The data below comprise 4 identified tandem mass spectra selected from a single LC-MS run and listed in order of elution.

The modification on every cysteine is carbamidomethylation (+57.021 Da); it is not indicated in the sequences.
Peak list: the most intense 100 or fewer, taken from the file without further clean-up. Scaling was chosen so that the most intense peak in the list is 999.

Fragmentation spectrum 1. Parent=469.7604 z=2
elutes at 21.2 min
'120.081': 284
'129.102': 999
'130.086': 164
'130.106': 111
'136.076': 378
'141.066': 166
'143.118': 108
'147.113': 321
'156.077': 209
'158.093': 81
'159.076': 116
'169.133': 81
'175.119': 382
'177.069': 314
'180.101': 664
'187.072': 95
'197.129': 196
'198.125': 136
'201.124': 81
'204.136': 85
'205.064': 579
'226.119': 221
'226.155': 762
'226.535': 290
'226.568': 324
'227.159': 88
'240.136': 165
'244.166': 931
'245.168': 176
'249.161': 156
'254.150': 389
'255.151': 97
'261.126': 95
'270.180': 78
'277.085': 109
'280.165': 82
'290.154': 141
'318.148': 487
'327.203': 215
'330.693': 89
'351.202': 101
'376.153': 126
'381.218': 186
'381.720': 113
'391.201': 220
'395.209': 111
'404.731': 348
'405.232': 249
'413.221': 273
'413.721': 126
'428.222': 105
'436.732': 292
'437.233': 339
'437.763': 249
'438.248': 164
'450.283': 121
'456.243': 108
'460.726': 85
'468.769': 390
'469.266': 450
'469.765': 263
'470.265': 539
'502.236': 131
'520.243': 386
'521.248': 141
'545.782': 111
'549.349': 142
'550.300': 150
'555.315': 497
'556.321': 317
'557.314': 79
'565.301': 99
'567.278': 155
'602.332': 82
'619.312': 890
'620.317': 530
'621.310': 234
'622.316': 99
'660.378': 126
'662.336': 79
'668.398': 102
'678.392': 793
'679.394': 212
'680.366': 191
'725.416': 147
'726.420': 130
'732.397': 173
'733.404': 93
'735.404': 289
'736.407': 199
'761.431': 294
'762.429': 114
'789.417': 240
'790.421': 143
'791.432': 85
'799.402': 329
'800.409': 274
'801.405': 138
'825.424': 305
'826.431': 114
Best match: IM[+15.9949]EVFRK (confidence 90%)
Peak assignments:
* 120.081 = imm(F)
* 129.102 = y1-H2O
* 130.086 = y1-NH3
* 130.106 = y1-H2O iso1
* 147.113 = y1
* 197.129 = b2-CH4SO
* 261.126 = b2
* 330.693 = y5-H2O^2+
* 381.218 = y6-CH4SO^2+
* 381.720 = y6-CH4SO^2+ iso1
* 413.221 = y6^2+
* 413.721 = y6^2+ iso1
* 437.763 = parent-CH4SO^2+
* 450.283 = y3
* 549.349 = y4
* 660.378 = y5-H2O
* 678.392 = y5
* 679.394 = y5 iso1
* 761.431 = y6-CH4SO
* 762.429 = y6-CH4SO iso1
* 825.424 = y6
* 826.431 = y6 iso1
Further peaks fit a co-eluting peptide: M[+15.9949]GIVEM[+15.9949]PK [z=2] - b2 205.064, y2 244.166, b3 318.148, y3 391.201, y4 520.243, y5 619.312, y6 732.397, y7 789.417

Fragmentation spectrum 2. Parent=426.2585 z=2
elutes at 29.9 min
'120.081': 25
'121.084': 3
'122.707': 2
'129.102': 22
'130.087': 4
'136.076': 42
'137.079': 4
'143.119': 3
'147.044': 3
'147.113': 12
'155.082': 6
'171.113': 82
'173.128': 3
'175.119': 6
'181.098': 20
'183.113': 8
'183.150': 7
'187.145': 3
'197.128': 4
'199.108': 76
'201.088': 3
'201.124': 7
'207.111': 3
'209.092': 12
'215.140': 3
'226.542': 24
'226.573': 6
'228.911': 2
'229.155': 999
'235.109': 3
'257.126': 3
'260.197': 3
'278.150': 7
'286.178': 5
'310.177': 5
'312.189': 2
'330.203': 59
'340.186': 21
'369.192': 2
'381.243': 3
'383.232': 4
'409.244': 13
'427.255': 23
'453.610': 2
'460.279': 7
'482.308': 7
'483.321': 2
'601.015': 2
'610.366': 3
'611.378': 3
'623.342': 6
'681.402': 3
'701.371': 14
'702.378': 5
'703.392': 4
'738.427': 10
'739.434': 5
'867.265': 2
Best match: IGAGAPPIR (confidence 90%)
Peak assignments:
* 143.119 = a2
* 171.113 = b2
* 175.119 = y1
* 482.308 = y4
* 610.366 = y6
* 681.402 = y7
* 738.427 = y8
* 739.434 = y8 iso1

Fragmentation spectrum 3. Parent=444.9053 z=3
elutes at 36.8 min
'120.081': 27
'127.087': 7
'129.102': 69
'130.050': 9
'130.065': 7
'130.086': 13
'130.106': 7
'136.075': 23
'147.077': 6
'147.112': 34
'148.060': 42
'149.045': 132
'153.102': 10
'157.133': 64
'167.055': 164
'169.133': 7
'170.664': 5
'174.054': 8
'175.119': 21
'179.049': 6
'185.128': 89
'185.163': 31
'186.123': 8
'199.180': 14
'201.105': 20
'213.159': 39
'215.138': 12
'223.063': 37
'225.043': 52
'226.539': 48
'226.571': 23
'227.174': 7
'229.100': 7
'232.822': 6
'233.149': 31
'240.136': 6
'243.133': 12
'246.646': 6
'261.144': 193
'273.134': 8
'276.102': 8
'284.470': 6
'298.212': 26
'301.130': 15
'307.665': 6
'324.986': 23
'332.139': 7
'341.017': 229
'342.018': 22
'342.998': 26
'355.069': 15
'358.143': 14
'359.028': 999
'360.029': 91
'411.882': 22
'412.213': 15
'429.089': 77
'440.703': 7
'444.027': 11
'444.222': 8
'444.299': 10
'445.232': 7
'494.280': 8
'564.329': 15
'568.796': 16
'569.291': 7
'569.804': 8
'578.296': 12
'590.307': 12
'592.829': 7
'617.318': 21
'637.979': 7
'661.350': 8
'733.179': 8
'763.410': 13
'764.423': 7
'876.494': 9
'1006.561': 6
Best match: VPMELGKGTCIK (confidence 90%)
Peak assignments:
* 129.102 = y1-H2O
* 130.086 = y1-NH3
* 147.112 = y1
* 169.133 = a2
* 261.144 = y4^2+
* 411.882 = y11^3+
* 412.213 = y11^3+ iso1
* 568.796 = y10^2+
* 578.296 = y5
* 617.318 = y11^2+
* 763.410 = y7
* 876.494 = y8

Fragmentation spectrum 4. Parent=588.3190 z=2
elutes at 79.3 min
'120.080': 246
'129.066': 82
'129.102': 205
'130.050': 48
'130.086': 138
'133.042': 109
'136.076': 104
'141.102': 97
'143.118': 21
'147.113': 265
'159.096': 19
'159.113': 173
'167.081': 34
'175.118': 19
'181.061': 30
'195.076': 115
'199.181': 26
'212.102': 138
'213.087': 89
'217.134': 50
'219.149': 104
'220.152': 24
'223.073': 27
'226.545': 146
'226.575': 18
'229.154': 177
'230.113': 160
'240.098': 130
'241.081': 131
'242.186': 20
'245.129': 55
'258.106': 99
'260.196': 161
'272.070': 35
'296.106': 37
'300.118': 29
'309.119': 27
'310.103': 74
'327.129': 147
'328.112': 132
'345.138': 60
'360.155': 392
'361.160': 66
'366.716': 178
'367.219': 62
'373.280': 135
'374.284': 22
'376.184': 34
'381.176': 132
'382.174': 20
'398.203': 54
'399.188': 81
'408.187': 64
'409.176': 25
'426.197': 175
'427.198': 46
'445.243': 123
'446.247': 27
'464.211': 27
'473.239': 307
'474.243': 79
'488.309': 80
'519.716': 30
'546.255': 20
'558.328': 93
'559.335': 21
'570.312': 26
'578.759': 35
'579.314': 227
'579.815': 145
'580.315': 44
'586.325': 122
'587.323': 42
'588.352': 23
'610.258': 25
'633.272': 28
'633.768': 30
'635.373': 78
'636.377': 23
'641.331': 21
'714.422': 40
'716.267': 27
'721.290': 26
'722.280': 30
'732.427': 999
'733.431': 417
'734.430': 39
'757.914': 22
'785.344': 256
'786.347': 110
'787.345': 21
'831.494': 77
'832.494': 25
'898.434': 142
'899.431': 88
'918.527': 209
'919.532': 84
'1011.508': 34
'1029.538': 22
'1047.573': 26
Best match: QESVPFDLLK (confidence 99%)
Peak assignments:
* 120.080 = imm(F)
* 129.102 = y1-H2O
* 130.086 = y1-NH3
* 147.113 = y1
* 217.134 = internal PF-CO
* 230.113 = a2
* 240.098 = b2-H2O
* 241.081 = b2-NH3
* 242.186 = y2-H2O
* 245.129 = internal PF
* 258.106 = b2
* 260.196 = y2
* 327.129 = b3-H2O
* 328.112 = b3-NH3
* 345.138 = b3
* 360.155 = internal PFD
* 361.160 = internal PFD iso1
* 366.716 = y6^2+
* 367.219 = y6^2+ iso1
* 373.280 = y3
* 374.284 = y3 iso1
* 376.184 = internal FDL
* 426.197 = b4-H2O
* 427.198 = b4-H2O iso1
* 473.239 = internal PFDL
* 474.243 = internal PFDL iso1
* 488.309 = y4
* 579.314 = parent-H2O^2+
* 579.815 = parent-H2O^2+ iso1
* 580.315 = parent-H2O^2+ iso2
* 586.325 = internal PFDLL
* 587.323 = internal PFDLL iso1
* 635.373 = y5
* 636.377 = y5 iso1
* 714.422 = y6-H2O
* 732.427 = y6
* 733.431 = y6 iso1
* 734.430 = y6 iso2
* 785.344 = b7-H2O
* 786.347 = b7-H2O iso1
* 787.345 = b7-H2O iso2
* 831.494 = y7
* 832.494 = y7 iso1
* 898.434 = b8-H2O
* 899.431 = b8-H2O iso1
* 918.527 = y8
* 919.532 = y8 iso1
* 1011.508 = b9-H2O
* 1047.573 = y9

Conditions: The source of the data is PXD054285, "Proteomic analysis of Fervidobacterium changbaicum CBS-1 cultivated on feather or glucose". Material from Fervidobacterium changbaicum was analysed. Experimental condition: strain: CBS-1; genome: CP026721. The sample was digested using trypsin. Instrument of acquisition: Orbitrap Exploris 480.